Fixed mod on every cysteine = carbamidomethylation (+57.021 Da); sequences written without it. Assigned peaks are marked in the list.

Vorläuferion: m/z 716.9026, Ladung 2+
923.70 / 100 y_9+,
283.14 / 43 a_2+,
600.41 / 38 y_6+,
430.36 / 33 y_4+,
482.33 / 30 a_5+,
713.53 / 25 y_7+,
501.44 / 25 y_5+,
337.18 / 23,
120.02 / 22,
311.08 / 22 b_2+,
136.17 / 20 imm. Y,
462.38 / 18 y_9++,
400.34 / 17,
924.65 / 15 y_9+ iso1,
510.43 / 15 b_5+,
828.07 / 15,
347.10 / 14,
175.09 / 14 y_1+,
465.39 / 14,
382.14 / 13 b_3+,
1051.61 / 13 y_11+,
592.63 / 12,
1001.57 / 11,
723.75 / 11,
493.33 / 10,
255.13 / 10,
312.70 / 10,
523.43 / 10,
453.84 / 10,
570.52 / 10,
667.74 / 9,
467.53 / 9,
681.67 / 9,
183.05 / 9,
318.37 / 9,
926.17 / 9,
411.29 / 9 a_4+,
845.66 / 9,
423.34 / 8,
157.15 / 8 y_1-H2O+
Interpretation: FYAGAPLIVAPGTR, probability 99%
Modified residues: none; Formula: C68H105N17O17; Theoretical neutral mass: 1431.7874 Da; Precursor mass error: +2.2 ppm; Backbone bonds with an ion: 8 of 13; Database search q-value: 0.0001; Residues whose order the peaks leave open: F1-Y2, G4-A5, P6-L7, P11-T13

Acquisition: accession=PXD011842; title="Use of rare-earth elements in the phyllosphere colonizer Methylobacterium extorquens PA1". Species: Methylorubrum extorquens PA1. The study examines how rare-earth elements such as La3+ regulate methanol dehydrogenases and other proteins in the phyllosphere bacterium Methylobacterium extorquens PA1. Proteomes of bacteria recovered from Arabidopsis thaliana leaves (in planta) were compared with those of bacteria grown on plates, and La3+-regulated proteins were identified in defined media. Sample details: strain: PA1; material: bacterial cells. Protease for the digest: trypsin. MS2 spectra: HCD, acquired on Orbitrap Fusion. Fragments were measured at unit resolution, so match them within 0.5 m/z.